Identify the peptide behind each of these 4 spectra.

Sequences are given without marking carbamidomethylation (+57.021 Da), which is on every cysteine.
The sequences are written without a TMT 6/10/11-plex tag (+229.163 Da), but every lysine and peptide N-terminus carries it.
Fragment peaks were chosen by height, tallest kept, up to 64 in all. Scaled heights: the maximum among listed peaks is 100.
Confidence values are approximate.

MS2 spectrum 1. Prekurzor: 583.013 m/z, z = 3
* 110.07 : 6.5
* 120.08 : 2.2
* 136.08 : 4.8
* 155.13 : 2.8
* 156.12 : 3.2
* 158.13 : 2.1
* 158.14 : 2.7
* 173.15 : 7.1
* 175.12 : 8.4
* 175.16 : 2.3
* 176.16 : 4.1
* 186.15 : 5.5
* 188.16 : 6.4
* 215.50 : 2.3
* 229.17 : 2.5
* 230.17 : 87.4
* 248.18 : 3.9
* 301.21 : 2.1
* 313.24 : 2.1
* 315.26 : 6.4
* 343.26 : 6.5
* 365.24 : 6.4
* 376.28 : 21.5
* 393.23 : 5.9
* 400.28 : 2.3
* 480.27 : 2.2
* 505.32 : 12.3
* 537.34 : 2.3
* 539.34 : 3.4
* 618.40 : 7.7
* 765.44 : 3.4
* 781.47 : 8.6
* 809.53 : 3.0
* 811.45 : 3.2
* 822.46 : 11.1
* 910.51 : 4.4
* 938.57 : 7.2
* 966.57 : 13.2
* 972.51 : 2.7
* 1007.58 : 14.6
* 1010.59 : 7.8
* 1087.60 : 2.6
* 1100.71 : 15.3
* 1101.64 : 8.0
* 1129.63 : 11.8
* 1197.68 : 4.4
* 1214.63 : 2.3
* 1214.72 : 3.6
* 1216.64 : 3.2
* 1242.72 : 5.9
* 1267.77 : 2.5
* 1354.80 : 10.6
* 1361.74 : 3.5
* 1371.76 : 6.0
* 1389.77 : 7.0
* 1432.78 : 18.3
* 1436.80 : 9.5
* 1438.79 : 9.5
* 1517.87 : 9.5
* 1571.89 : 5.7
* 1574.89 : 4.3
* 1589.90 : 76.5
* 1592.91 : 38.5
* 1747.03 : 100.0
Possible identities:
#1 YSKEYIEK (0.99)
Monoisotopic mass: 1746.0172 Da | Taxon: Homo sapiens
Peak assignments:
* 110.07 : 6.5 [none]
* 120.08 : 2.2 [none]
* 136.08 : 4.8 [imm. Y]
* 155.13 : 2.8 [none]
* 156.12 : 3.2 [none]
* 158.13 : 2.1 [none]
* 158.14 : 2.7 [none]
* 173.15 : 7.1 [none]
* 175.12 : 8.4 [none]
* 175.16 : 2.3 [none]
* 176.16 : 4.1 [none]
* 186.15 : 5.5 [none]
* 188.16 : 6.4 [none]
* 215.50 : 2.3 [none]
* 229.17 : 2.5 [none]
* 230.17 : 87.4 [whole tag]
* 248.18 : 3.9 [none]
* 301.21 : 2.1 [none]
* 313.24 : 2.1 [none]
* 315.26 : 6.4 [none]
* 343.26 : 6.5 [none]
* 365.24 : 6.4 [a1+]
* 376.28 : 21.5 [y1+]
* 393.23 : 5.9 [b1+]
* 400.28 : 2.3 [none]
* 480.27 : 2.2 [b2+]
* 505.32 : 12.3 [y2+]
* 537.34 : 2.3 [none]
* 539.34 : 3.4 [none]
* 618.40 : 7.7 [y3+]
* 765.44 : 3.4 [none]
* 781.47 : 8.6 [y4+]
* 809.53 : 3.0 [a3+]
* 811.45 : 3.2 [none]
* 822.46 : 11.1 [none]
* 910.51 : 4.4 [y5+]
* 938.57 : 7.2 [a4+]
* 966.57 : 13.2 [b4+]
* 972.51 : 2.7 [none]
* 1007.58 : 14.6 [none]
* 1010.59 : 7.8 [none]
* 1087.60 : 2.6 [none]
* 1100.71 : 15.3 [none]
* 1101.64 : 8.0 [a5+]
* 1129.63 : 11.8 [b5+]
* 1197.68 : 4.4 [none]
* 1214.63 : 2.3 [none]
* 1214.72 : 3.6 [a6+]
* 1216.64 : 3.2 [none]
* 1242.72 : 5.9 [b6+]
* 1267.77 : 2.5 [y6+]
* 1354.80 : 10.6 [y7+]
* 1361.74 : 3.5 [none]
* 1371.76 : 6.0 [b7+]
* 1389.77 : 7.0 [none]
* 1432.78 : 18.3 [none]
* 1436.80 : 9.5 [none]
* 1438.79 : 9.5 [none]
* 1517.87 : 9.5 [none]
* 1571.89 : 5.7 [none]
* 1574.89 : 4.3 [none]
* 1589.90 : 76.5 [none]
* 1592.91 : 38.5 [none]
* 1747.03 : 100.0 [precursor+]

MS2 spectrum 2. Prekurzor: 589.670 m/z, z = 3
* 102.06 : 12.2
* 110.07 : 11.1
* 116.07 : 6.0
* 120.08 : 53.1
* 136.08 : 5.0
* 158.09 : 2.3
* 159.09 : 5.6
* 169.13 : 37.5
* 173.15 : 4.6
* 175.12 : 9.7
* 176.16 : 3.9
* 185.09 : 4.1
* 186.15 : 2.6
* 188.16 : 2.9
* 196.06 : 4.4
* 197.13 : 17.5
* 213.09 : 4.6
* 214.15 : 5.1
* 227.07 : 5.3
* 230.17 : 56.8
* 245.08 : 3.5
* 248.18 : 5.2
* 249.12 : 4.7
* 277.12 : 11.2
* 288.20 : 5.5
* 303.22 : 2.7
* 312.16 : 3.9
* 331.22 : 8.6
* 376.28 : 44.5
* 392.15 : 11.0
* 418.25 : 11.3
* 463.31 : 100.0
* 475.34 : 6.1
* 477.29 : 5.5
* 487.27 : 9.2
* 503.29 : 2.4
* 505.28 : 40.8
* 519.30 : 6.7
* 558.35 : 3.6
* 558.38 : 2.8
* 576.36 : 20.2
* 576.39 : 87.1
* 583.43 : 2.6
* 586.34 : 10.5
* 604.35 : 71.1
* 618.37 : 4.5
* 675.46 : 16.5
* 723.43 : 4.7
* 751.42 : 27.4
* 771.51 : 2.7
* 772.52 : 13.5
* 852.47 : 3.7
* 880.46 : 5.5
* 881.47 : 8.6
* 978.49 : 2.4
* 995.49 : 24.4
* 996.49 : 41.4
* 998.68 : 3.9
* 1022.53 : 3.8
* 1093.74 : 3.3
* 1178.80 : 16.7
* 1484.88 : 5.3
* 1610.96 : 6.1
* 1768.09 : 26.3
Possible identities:
#1 TSSVFEDPVISK (0.99)
Monoisotopic mass: 1765.9868 Da | Taxon: Homo sapiens
Peak assignments:
* 102.06 : 12.2 [imm. E]
* 110.07 : 11.1 [none]
* 116.07 : 6.0 [none]
* 120.08 : 53.1 [imm. F]
* 136.08 : 5.0 [none]
* 158.09 : 2.3 [none]
* 159.09 : 5.6 [none]
* 169.13 : 37.5 [internal PV-CO]
* 173.15 : 4.6 [none]
* 175.12 : 9.7 [none]
* 176.16 : 3.9 [none]
* 185.09 : 4.1 [internal DP-CO]
* 186.15 : 2.6 [none]
* 188.16 : 2.9 [none]
* 196.06 : 4.4 [none]
* 197.13 : 17.5 [internal PV]
* 213.09 : 4.6 [internal DP]
* 214.15 : 5.1 [none]
* 227.07 : 5.3 [internal ED-H2O]
* 230.17 : 56.8 [whole tag]
* 245.08 : 3.5 [internal ED]
* 248.18 : 5.2 [none]
* 249.12 : 4.7 [internal FE-CO]
* 277.12 : 11.2 [internal FE]
* 288.20 : 5.5 [none]
* 303.22 : 2.7 [a1+]
* 312.16 : 3.9 [internal DPV]
* 331.22 : 8.6 [b1+]
* 376.28 : 44.5 [y1+]
* 392.15 : 11.0 [internal FED]
* 418.25 : 11.3 [b2+]
* 463.31 : 100.0 [y2+]
* 475.34 : 6.1 [none]
* 477.29 : 5.5 [a3+]
* 487.27 : 9.2 [b3-H2O+]
* 503.29 : 2.4 [none]
* 505.28 : 40.8 [b3+]
* 519.30 : 6.7 [none]
* 558.35 : 3.6 [none]
* 558.38 : 2.8 [y3-H2O+]
* 576.36 : 20.2 [a4+]
* 576.39 : 87.1 [y3+]
* 583.43 : 2.6 [none]
* 586.34 : 10.5 [b4-H2O+]
* 604.35 : 71.1 [b4+]
* 618.37 : 4.5 [none]
* 675.46 : 16.5 [y4+]
* 723.43 : 4.7 [a5+]
* 751.42 : 27.4 [b5+]
* 771.51 : 2.7 [none]
* 772.52 : 13.5 [y5+]
* 852.47 : 3.7 [a6+]
* 880.46 : 5.5 [b6+]
* 881.47 : 8.6 [none]
* 978.49 : 2.4 [none]
* 995.49 : 24.4 [b7+]
* 996.49 : 41.4 [none]
* 998.68 : 3.9 [none]
* 1022.53 : 3.8 [none]
* 1093.74 : 3.3 [none]
* 1178.80 : 16.7 [none]
* 1484.88 : 5.3 [none]
* 1610.96 : 6.1 [none]
* 1768.09 : 26.3 [none]

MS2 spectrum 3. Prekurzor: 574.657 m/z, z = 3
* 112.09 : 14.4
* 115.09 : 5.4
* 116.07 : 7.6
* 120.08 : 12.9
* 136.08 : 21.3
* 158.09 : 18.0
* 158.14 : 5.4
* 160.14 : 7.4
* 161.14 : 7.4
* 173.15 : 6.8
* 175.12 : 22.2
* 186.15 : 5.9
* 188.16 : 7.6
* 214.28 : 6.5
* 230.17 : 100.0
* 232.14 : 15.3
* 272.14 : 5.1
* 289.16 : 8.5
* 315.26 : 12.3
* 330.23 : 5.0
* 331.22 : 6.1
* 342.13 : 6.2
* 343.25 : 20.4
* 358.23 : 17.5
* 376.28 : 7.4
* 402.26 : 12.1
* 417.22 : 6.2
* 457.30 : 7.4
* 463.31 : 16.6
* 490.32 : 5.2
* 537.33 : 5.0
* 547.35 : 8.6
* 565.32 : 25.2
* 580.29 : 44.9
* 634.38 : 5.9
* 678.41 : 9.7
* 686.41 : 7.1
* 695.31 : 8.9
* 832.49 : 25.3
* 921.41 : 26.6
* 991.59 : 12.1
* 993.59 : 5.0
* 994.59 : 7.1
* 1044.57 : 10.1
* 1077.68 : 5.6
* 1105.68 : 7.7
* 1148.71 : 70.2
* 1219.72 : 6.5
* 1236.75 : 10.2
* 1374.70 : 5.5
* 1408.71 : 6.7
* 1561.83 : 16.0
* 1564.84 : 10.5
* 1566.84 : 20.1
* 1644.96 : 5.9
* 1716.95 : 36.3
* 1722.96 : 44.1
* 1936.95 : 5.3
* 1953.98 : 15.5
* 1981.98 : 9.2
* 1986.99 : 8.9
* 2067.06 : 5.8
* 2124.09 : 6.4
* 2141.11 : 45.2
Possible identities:
#1 TAYLPDNKEGR (0.99)
Monoisotopic mass: 1720.9514 Da | Taxon: Homo sapiens
Peak assignments:
* 112.09 : 14.4 [imm. R-NH3]
* 115.09 : 5.4 [none]
* 116.07 : 7.6 [none]
* 120.08 : 12.9 [none]
* 136.08 : 21.3 [imm. Y]
* 158.09 : 18.0 [y1-NH3+]
* 158.14 : 5.4 [none]
* 160.14 : 7.4 [none]
* 161.14 : 7.4 [none]
* 173.15 : 6.8 [none]
* 175.12 : 22.2 [y1+]
* 186.15 : 5.9 [none]
* 188.16 : 7.6 [none]
* 214.28 : 6.5 [none]
* 230.17 : 100.0 [whole tag]
* 232.14 : 15.3 [y2+]
* 272.14 : 5.1 [none]
* 289.16 : 8.5 [none]
* 315.26 : 12.3 [none]
* 330.23 : 5.0 [none]
* 331.22 : 6.1 [b1+]
* 342.13 : 6.2 [none]
* 343.25 : 20.4 [none]
* 358.23 : 17.5 [none]
* 376.28 : 7.4 [none]
* 402.26 : 12.1 [b2+]
* 417.22 : 6.2 [none]
* 457.30 : 7.4 [none]
* 463.31 : 16.6 [none]
* 490.32 : 5.2 [none]
* 537.33 : 5.0 [a3+]
* 547.35 : 8.6 [none]
* 565.32 : 25.2 [b3+]
* 580.29 : 44.9 [none]
* 634.38 : 5.9 [none]
* 678.41 : 9.7 [b4+]
* 686.41 : 7.1 [none]
* 695.31 : 8.9 [none]
* 832.49 : 25.3 [y5+]
* 921.41 : 26.6 [none]
* 991.59 : 12.1 [none]
* 993.59 : 5.0 [none]
* 994.59 : 7.1 [none]
* 1044.57 : 10.1 [y7+]
* 1077.68 : 5.6 [none]
* 1105.68 : 7.7 [none]
* 1148.71 : 70.2 [none]
* 1219.72 : 6.5 [none]
* 1236.75 : 10.2 [none]
* 1374.70 : 5.5 [none]
* 1408.71 : 6.7 [none]
* 1561.83 : 16.0 [none]
* 1564.84 : 10.5 [none]
* 1566.84 : 20.1 [none]
* 1644.96 : 5.9 [none]
* 1716.95 : 36.3 [none]
* 1722.96 : 44.1 [none]
* 1936.95 : 5.3 [none]
* 1953.98 : 15.5 [none]
* 1981.98 : 9.2 [none]
* 1986.99 : 8.9 [none]
* 2067.06 : 5.8 [none]
* 2124.09 : 6.4 [none]
* 2141.11 : 45.2 [none]

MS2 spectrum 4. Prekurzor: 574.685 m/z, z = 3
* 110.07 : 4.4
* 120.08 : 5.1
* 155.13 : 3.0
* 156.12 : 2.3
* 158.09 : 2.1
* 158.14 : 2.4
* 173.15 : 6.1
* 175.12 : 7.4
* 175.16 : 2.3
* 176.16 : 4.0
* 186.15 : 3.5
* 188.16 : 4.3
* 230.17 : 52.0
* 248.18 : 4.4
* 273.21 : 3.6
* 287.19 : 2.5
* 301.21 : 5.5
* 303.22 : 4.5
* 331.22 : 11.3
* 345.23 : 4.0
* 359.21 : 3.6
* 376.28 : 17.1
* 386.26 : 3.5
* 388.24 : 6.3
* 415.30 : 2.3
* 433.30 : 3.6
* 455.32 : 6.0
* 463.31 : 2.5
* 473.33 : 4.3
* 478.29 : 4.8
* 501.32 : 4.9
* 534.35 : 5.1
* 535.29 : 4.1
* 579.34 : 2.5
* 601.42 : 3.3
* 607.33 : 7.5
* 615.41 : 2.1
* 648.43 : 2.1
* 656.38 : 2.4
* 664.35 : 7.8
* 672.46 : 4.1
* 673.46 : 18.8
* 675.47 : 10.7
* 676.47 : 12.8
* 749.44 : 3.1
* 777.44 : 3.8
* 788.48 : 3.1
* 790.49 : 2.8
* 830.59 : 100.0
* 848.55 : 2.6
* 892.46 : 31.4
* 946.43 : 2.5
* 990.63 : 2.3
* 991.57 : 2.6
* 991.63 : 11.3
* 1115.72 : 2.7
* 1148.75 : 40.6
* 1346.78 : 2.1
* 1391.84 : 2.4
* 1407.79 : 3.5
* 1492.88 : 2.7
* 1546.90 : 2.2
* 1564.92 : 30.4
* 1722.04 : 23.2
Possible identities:
#1 TFEGIDPKK (0.99)
Monoisotopic mass: 1721.0332 Da | Taxon: Homo sapiens
Peak assignments:
* 110.07 : 4.4 [none]
* 120.08 : 5.1 [imm. F]
* 155.13 : 3.0 [none]
* 156.12 : 2.3 [none]
* 158.09 : 2.1 [none]
* 158.14 : 2.4 [none]
* 173.15 : 6.1 [none]
* 175.12 : 7.4 [none]
* 175.16 : 2.3 [none]
* 176.16 : 4.0 [none]
* 186.15 : 3.5 [none]
* 188.16 : 4.3 [none]
* 230.17 : 52.0 [whole tag]
* 248.18 : 4.4 [none]
* 273.21 : 3.6 [none]
* 287.19 : 2.5 [none]
* 301.21 : 5.5 [none]
* 303.22 : 4.5 [a1+]
* 331.22 : 11.3 [b1+]
* 345.23 : 4.0 [none]
* 359.21 : 3.6 [none]
* 376.28 : 17.1 [y1+]
* 386.26 : 3.5 [none]
* 388.24 : 6.3 [none]
* 415.30 : 2.3 [none]
* 433.30 : 3.6 [none]
* 455.32 : 6.0 [none]
* 463.31 : 2.5 [none]
* 473.33 : 4.3 [none]
* 478.29 : 4.8 [b2+]
* 501.32 : 4.9 [none]
* 534.35 : 5.1 [none]
* 535.29 : 4.1 [none]
* 579.34 : 2.5 [a3+]
* 601.42 : 3.3 [none]
* 607.33 : 7.5 [b3+]
* 615.41 : 2.1 [none]
* 648.43 : 2.1 [none]
* 656.38 : 2.4 [none]
* 664.35 : 7.8 [b4+]
* 672.46 : 4.1 [none]
* 673.46 : 18.8 [none]
* 675.47 : 10.7 [none]
* 676.47 : 12.8 [none]
* 749.44 : 3.1 [a5+]
* 777.44 : 3.8 [b5+]
* 788.48 : 3.1 [none]
* 790.49 : 2.8 [none]
* 830.59 : 100.0 [y3+]
* 848.55 : 2.6 [none]
* 892.46 : 31.4 [b6+]
* 946.43 : 2.5 [none]
* 990.63 : 2.3 [none]
* 991.57 : 2.6 [none]
* 991.63 : 11.3 [none]
* 1115.72 : 2.7 [y6+]
* 1148.75 : 40.6 [none]
* 1346.78 : 2.1 [b8+]
* 1391.84 : 2.4 [y8+]
* 1407.79 : 3.5 [none]
* 1492.88 : 2.7 [none]
* 1546.90 : 2.2 [none]
* 1564.92 : 30.4 [none]
* 1722.04 : 23.2 [precursor+]

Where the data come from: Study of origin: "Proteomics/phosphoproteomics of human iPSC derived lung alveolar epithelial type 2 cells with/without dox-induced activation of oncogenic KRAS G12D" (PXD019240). Source organism: Homo sapiens. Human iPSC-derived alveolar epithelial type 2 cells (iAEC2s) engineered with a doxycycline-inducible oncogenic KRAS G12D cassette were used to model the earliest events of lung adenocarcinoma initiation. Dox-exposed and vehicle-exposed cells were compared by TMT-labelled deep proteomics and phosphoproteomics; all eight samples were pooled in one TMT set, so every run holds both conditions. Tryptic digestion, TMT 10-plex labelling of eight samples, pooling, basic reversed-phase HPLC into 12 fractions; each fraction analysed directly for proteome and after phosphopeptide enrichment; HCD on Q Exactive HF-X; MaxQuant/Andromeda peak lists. The enzyme used for digestion was trypsin. Instrument of acquisition: Q Exactive HF-X. Fragment m/z values are singly charged equivalents where a charge could be assigned, and as recorded otherwise.